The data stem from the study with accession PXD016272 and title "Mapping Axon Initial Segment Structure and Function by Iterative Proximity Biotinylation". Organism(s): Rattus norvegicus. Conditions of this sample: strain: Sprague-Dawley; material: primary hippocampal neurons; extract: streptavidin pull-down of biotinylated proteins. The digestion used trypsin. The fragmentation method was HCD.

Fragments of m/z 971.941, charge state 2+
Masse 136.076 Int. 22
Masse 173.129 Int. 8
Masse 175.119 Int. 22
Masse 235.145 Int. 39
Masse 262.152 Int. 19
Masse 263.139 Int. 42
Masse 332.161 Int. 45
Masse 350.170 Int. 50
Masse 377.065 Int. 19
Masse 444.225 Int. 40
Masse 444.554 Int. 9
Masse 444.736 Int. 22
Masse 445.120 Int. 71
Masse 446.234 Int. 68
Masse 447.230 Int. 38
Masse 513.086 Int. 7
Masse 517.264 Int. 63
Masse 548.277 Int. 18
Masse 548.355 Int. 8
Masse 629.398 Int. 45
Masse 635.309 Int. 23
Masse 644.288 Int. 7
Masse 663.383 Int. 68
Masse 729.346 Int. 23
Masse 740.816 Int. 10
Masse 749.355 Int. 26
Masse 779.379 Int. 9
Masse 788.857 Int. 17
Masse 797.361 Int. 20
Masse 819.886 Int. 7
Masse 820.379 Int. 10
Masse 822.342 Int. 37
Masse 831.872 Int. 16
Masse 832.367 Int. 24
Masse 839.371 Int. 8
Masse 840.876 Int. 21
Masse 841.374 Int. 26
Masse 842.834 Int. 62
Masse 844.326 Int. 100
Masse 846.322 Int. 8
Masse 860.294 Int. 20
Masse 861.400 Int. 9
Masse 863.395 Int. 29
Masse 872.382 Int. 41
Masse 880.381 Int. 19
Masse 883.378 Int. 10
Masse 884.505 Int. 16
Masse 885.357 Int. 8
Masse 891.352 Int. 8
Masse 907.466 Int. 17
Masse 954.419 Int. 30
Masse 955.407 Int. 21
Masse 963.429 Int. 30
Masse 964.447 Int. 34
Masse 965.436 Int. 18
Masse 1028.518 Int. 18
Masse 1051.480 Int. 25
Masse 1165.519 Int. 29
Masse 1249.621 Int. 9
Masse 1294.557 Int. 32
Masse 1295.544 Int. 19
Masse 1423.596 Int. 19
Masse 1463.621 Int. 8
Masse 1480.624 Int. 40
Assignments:
m/z 175.119: y1 +R
m/z 262.152: y2 +S
m/z 447.230: y4 +GQ
m/z 548.277: y5 +T
m/z 635.309: y6 +S
m/z 749.355: y7 +N
m/z 863.395: y8 +N
m/z 964.447: y9 +T
m/z 1051.480: y10 +S
m/z 1165.519: y11 +N
m/z 1294.557: y12 +E
m/z 1423.596: y13 +E
m/z 1480.624: y14 +G
m/z 740.816: y14++
m/z 797.361: y15++ +L
m/z 840.876: y16++ +S
m/z 263.139: b2 +VY
m/z 350.170: b3 +S
m/z 1463.621: y14-NH3
m/z 788.857: y15-NH3++
m/z 831.872: y16-H2O++
m/z 832.367: y16-NH3++
m/z 332.161: b3-H2O
m/z 235.145: a2
m/z 963.429: precursor-NH3++
m/z 136.076: imm Y
m/z 841.374: y16++ 13C
ID: VYSLGEENSTNNSTGQSR
Confidence: 0.99
Next best: -
Theoretical neutral mass: 1941.8664 Da; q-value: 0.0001; Protein: Vang-like protein 2 (Vangl2, P84889); Position in protein: 307-324; Protein's organism: Rattus norvegicus; Neutral mass: 1941.867 Da